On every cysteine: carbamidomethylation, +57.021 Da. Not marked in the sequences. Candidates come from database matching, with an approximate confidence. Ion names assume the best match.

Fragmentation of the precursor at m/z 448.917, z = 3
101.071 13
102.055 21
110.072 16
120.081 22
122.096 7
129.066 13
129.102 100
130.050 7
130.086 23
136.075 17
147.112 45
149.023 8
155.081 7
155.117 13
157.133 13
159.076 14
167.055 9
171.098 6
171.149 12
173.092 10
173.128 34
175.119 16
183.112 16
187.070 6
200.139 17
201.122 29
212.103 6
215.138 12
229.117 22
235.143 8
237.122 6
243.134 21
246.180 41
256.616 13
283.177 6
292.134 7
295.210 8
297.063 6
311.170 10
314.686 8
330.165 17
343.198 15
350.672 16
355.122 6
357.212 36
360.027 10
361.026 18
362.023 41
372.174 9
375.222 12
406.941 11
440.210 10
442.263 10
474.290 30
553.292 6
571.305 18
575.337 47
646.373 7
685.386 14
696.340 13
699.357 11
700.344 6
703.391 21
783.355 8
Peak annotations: y_1-H2O (129.102); y_5 (575.337); y_1 (147.112); y_2 (246.180); y_3-H2O (357.212); y_4 (474.290); y_1-NH3 (130.086); y_7 (703.391); imm. E (102.055); b_5 (571.305); b_2 (200.139); int TVE (330.165); b_2-NH3 (183.112); y_7-H2O 2+ (343.198); y_7-H2O (685.386); y_3 (375.222); b_7 (699.357); b_4 (442.263); int LEE (372.174); y_6-H2O 2+ (314.686); b_3-H2O (295.210); y_6 (646.373); b_5-H2O (553.292)
Best hit: AKLEEAGATVEVK (prob. 99%)
Modified residues: none
Elemental formula: C58H101N15O21
Matched intensity: 50%
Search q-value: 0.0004
Neutral mass: 1343.729 Da
Order not shown by the fragments: A1-K2, L3-E4

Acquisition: The protein sample was treated with trypsin for digestion. Instrument of acquisition: Q Exactive. Fragment peaks have been charge-reduced to 1+ wherever their charge could be determined.